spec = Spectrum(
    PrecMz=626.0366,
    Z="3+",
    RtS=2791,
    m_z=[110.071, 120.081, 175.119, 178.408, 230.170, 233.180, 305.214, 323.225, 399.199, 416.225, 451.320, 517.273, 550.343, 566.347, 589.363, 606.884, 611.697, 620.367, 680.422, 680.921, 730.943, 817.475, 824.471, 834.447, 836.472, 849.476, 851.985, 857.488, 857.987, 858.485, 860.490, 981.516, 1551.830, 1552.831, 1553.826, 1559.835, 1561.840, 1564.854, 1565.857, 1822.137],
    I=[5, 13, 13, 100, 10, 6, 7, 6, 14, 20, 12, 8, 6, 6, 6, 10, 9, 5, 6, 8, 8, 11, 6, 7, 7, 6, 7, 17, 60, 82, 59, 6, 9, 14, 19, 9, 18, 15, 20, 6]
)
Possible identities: {"(+304.21)-GTK(+304.21)FGLFTPGSR": 0.99}
Formula: C74[13C]14H140N18[15N]4O22
Error: +0.9 ppm
Share of listed intensity explained: 20%
Protein: Oxygen-dependent coproporphyrinogen-III oxidase, mitochondrial (CPOX, P36551)
Species: Homo sapiens
Order taken from the database: G1-K3, P9-S11
Interpreted peaks:
m/z 120.081: immonium F
m/z 175.119: y1+
m/z 305.214: whole tag
m/z 399.199: y4-NH3+
m/z 416.225: y4+
m/z 517.273: y5+
m/z 550.343: b5++
m/z 606.884: b6++
m/z 620.367: parent-NH3+++
m/z 680.422: b7++
m/z 680.921: b7++ M+1
m/z 730.943: b8++
m/z 834.447: y8+
m/z 981.516: y9+

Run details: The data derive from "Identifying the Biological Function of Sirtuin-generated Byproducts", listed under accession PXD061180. Sample from Homo sapiens. The sample was digested using trypsin. Run on Orbitrap Fusion Lumos, fragmented with HCD.